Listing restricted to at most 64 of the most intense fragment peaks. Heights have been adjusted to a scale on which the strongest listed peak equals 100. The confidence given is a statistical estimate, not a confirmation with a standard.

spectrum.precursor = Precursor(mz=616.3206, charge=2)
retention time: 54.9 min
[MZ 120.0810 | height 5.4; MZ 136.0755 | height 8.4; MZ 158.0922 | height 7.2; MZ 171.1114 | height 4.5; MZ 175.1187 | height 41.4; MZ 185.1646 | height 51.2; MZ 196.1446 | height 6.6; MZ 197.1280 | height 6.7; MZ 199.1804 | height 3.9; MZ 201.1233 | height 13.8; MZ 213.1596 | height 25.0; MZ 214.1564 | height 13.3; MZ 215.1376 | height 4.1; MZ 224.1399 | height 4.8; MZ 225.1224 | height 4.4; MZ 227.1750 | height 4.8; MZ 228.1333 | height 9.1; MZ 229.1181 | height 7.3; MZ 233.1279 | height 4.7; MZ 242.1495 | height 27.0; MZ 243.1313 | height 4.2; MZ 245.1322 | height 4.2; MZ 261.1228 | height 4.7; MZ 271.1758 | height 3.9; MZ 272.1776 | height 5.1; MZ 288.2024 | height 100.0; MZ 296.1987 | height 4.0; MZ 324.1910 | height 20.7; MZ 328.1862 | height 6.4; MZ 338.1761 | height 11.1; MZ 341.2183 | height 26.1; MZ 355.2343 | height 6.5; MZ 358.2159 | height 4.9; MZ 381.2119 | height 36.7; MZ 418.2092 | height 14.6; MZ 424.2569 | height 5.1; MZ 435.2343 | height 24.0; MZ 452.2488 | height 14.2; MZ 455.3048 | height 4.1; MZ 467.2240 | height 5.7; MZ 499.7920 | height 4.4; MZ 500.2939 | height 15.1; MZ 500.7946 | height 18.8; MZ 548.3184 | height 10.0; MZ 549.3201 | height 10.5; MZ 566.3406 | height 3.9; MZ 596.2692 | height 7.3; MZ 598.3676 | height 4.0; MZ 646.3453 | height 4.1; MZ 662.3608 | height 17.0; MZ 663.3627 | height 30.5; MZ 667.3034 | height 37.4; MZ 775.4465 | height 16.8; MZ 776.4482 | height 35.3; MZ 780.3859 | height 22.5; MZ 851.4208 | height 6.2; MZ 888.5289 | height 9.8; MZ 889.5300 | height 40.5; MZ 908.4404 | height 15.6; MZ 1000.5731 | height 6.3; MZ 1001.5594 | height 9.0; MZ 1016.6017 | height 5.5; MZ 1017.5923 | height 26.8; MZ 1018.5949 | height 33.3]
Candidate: [Gln->pyro-Glu]-QVLGAIAEEYR
Conf.: 0.99
Explained intensity: 31%; Cleavages seen: 7 of 10; Observed mass: 1230.627 Da; Residues whose order the peaks leave open: Q1-L3, E9-Y10
Ions assigned: immonium Y 136.0755, y1-NH3+ 158.0922, y1+ 175.1187, internal LGA 242.1495, a3+ 296.1987, b3+ 324.1910, internal VLGA 341.2183, internal LGAI 355.2343, b4+ 381.2119, a5+ 424.2569, b5+ 452.2488, y3+ 467.2240, y4+ 596.2692, y5+ 667.3034, y6+ 780.3859, y7+ 851.4208, y8+ 908.4404

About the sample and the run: Protein cleavage by trypsin. Spectra from Q Exactive, fragmentation method HCD.